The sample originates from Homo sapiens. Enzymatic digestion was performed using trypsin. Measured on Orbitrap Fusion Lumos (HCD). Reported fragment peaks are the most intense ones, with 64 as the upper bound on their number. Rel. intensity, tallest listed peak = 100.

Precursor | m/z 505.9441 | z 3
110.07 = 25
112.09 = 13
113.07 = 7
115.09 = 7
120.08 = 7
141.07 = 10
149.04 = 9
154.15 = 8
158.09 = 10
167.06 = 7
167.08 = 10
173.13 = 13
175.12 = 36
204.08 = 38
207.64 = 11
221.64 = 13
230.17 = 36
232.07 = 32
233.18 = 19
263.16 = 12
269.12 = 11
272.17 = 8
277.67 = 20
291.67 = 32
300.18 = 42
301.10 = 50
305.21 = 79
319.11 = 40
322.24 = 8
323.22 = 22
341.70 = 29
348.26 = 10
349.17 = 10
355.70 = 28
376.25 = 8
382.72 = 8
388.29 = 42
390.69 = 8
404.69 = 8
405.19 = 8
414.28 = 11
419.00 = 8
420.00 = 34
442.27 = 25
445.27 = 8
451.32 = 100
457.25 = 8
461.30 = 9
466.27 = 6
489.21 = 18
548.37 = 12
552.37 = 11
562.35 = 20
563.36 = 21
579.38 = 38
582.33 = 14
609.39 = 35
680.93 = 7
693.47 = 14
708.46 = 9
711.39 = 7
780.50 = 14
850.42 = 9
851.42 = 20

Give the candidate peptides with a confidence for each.
[+304.2071]-HT[+79.9663]GQVGTK[+304.2071] 0.99

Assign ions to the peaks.
110.07 -> imm(H); 221.64 -> b(1)²⁺; 263.16 -> b(2)-H3PO4²⁺; 291.67 -> b(3)-H3PO4²⁺; 305.21 -> tag ion; 355.70 -> b(4)-H3PO4²⁺; 404.69 -> b(4)²⁺; 414.28 -> a(1); 442.27 -> b(1); 451.32 -> y(1); 552.37 -> y(2); 582.33 -> b(3)-H3PO4; 609.39 -> y(3); 708.46 -> y(4)

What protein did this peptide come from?
Eukaryotic translation initiation factor 2-alpha kinase 3 (EIF2AK3, Q9NZJ5), residues 981 to 988.

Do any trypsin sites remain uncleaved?
It has none.

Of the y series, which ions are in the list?
y1, y2, y3 and y4.